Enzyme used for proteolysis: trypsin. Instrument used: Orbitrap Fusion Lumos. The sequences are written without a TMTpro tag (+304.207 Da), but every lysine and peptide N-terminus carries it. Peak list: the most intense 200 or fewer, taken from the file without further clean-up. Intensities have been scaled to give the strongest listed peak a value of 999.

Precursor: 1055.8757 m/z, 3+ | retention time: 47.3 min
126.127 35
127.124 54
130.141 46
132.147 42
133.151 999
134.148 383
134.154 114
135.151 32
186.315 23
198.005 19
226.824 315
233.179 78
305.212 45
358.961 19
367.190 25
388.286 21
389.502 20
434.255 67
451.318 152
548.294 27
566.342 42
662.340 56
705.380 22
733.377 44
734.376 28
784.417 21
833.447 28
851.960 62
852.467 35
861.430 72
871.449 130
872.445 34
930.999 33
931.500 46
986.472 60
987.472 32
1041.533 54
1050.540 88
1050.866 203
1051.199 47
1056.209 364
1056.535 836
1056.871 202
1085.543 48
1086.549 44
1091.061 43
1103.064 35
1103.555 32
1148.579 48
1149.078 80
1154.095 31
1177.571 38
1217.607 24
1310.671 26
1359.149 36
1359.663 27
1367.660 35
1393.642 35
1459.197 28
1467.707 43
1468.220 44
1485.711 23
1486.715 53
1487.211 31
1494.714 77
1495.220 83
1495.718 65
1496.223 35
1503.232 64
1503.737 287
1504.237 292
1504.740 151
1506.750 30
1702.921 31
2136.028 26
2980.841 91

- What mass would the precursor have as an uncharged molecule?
  It is 3164.605 Da, since (m/z − 1.00728) × 3 gives that value.

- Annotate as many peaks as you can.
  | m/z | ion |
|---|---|
| 451.318 | y1+ +K |
| 434.255 | b1+ +E |
| 548.294 | b2+ +N |
| 662.340 | b3+ +N |
| 733.377 | b4+ +A |
| 861.430 | b5+ +Q |
| 1177.571 | b8+ +TTN |
| 1393.642 | b10+ +ES |
| 1041.533 | b14++ |
| 1091.061 | b15++ +V |
| 1148.579 | b16++ +D |
| 705.380 | a4+ |
| 305.212 | cleaved tag |
| 126.127 | reporter |
| 127.124 | reporter |
| 130.141 | reporter |
| 132.147 | reporter |
| 133.151 | reporter |
| 134.148 | reporter |
| 134.154 | reporter |
| 135.151 | reporter |
| 734.376 | b4+ isotope |
| 1149.078 | b16++ isotope |

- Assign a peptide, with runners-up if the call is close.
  {"ENNAQTTNESAGQKVDSSMNK": 0.99}

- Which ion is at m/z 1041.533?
  The peak at m/z 1041.533 is the ion b14++, which here means the first 14 residues (ENNAQTTNESAGQK), charge 2+.

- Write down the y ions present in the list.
  y1.

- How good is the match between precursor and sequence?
  The theoretical value, m/z 1055.8803, yields a relative error of -4.3 ppm.